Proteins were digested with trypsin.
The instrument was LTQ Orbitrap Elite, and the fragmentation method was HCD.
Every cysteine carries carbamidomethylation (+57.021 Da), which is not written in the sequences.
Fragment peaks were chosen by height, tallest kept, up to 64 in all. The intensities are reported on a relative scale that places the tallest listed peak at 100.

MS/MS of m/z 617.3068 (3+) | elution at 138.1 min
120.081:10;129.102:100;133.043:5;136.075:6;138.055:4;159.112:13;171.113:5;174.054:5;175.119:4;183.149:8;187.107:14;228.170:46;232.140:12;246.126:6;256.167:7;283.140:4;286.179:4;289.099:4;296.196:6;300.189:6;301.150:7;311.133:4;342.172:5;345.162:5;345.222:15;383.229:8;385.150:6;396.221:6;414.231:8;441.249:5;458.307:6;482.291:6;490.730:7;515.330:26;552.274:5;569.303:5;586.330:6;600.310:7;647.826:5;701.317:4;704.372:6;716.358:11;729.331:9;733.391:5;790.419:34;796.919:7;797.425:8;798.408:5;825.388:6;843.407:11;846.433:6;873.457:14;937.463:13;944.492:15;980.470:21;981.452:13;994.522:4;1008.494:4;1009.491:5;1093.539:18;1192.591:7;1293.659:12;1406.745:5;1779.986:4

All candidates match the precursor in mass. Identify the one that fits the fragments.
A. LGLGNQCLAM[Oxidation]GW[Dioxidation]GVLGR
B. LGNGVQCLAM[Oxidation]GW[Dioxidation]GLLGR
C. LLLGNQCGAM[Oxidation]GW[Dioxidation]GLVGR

B, that is, LGNGVQCLAM[Oxidation]GW[Dioxidation]GLLGR.

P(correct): 0.90
Peak annotations:
| m/z | ion |
|---|---|
| 133.043 | imm(C(cam)) |
| 171.113 | b2 |
| 175.119 | y1 |
| 232.140 | y2 |
| 342.172 | b4 |
| 345.222 | y3 |
| 441.249 | b5 |
| 458.307 | y4 |
| 515.330 | y5 |
| 552.274 | b6-NH3 |
| 569.303 | b6 |
| 729.331 | b7 |
| 733.391 | y6 |
| 790.419 | y7 |
| 825.388 | b8-NH3 |
| 873.457 | y8-CH4SO |
| 937.463 | y8 |
| 944.492 | y9-CH4SO |
| 1008.494 | y9 |
| 1009.491 | y9 13C |